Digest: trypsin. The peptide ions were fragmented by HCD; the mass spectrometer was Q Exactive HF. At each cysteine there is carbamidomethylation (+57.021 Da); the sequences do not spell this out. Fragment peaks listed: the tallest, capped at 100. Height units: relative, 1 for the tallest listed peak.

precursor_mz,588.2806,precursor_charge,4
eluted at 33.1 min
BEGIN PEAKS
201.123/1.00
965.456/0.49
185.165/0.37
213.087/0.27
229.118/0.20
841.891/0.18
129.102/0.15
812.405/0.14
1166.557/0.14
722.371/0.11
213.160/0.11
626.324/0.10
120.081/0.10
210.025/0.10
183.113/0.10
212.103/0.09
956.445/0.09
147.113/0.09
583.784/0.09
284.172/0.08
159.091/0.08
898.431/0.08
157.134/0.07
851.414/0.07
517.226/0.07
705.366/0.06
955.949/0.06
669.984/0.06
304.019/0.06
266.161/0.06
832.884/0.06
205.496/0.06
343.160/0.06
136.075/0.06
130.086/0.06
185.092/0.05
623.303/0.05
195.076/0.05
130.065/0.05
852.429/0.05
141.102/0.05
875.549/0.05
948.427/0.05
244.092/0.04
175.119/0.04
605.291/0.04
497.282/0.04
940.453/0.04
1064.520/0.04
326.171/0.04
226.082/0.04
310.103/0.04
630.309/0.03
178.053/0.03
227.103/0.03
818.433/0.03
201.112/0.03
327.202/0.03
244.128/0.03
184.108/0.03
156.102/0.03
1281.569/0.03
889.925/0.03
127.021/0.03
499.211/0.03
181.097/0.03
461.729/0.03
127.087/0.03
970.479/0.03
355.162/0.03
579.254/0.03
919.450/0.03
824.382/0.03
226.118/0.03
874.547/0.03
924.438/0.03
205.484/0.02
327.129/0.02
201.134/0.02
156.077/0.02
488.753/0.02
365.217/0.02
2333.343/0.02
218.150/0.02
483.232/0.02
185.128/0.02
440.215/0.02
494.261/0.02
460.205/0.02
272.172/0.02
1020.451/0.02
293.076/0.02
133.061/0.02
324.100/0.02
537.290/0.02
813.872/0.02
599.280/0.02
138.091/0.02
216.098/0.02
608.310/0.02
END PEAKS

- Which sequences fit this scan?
  DLNPDIGTDKDPEQWENVHK
Certainty: very high, 99%

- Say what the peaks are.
  y1-H2O+	129.102
y1-NH3+	130.086
y1+	147.113
imm W	159.091
a2+	201.123
b2+	229.118
y2-H2O+	266.161
y2+	284.172
internal PDI	326.171
internal NPD	327.129
b3+	343.160
internal PEQ	355.162
b4+	440.215
internal TDKD	460.205
y7-H2O++	461.729
y4+	497.282
y9++	583.784
y5-H2O+	608.310
y5+	626.324
y17+++	669.984
y6+	812.405
y14-H2O++	832.884
y14++	841.891
y15-NH3++	889.925
y15++	898.431
y7+	940.453
y16++	955.949
y16++ M+1	956.445
y9+	1166.557
y10+	1281.569

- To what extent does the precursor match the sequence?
  Theoretical m/z 588.2791; mass error +2.5 ppm.

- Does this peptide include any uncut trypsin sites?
  1 skipped, after K10.